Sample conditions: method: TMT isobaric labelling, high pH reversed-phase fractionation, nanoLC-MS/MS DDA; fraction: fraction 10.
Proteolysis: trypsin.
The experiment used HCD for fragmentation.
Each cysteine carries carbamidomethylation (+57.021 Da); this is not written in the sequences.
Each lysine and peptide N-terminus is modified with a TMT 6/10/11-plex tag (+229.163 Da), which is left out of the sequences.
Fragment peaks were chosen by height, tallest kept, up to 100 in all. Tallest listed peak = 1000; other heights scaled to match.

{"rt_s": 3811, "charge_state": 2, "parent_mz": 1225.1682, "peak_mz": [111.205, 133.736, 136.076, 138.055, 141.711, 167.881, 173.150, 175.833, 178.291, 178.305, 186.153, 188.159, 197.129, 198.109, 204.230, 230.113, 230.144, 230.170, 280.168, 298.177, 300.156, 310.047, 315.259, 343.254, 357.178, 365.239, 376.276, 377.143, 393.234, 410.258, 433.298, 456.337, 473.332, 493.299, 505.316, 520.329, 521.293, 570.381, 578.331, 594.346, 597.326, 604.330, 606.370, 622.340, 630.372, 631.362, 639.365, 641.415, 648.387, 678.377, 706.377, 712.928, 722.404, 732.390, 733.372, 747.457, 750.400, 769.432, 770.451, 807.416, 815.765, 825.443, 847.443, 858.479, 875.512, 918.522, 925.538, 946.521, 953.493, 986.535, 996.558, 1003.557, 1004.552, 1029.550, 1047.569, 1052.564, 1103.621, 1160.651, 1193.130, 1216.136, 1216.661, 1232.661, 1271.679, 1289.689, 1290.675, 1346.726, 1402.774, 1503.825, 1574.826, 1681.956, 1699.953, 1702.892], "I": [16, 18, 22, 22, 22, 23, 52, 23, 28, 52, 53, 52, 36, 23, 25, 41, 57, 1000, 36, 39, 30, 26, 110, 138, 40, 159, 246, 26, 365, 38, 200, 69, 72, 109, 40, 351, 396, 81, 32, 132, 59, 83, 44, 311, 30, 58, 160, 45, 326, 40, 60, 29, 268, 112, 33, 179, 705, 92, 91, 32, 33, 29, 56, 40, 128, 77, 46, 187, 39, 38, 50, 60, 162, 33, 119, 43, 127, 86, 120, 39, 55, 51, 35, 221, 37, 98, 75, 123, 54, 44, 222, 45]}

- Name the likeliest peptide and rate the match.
  YQTQPVTLGEVEQVQSGK, 0.99

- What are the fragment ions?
  376.276 is y1, 433.298 is y2, 520.329 is y3, 648.387 is y4, 747.457 is y5, 875.512 is y6, 1004.552 is y7, 1103.621 is y8, 1232.661 is y9, 1289.689 is y10, 1402.774 is y11, 1503.825 is y12, 1699.953 is y14, 393.234 is b1, 521.293 is b2, 622.340 is b3, 750.400 is b4, 847.443 is b5, 946.521 is b6, 1047.569 is b7, 1160.651 is b8, 1346.726 is b10, 1574.826 is b12, 1702.892 is b13, 630.372 is y4-H2O, 631.362 is y4-NH3, 858.479 is y6-NH3, 1271.679 is y10-H2O, 604.330 is b3-H2O, 732.390 is b4-H2O, 733.372 is b4-NH3, 1029.550 is b7-H2O, 365.239 is a1, 493.299 is a2, 594.346 is a3, 722.404 is a4, 918.522 is a6, 1216.661 is precursor-NH3(2+), 197.129 is internal PV, 230.113 is internal QT, 298.177 is internal PVT, 300.156 is internal LGE, 357.178 is internal VEQ, 597.326 is internal PVTLGE, 136.076 is immonium Y, 230.170 is intact tag

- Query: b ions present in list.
  b1, b2, b3, b4, b5, b6, b7, b8, b10, b12 and b13.

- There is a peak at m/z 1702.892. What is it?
  It is b13 at m/z 1702.892: the first 13 residues (YQTQPVTLGEVEQ), charge 1+.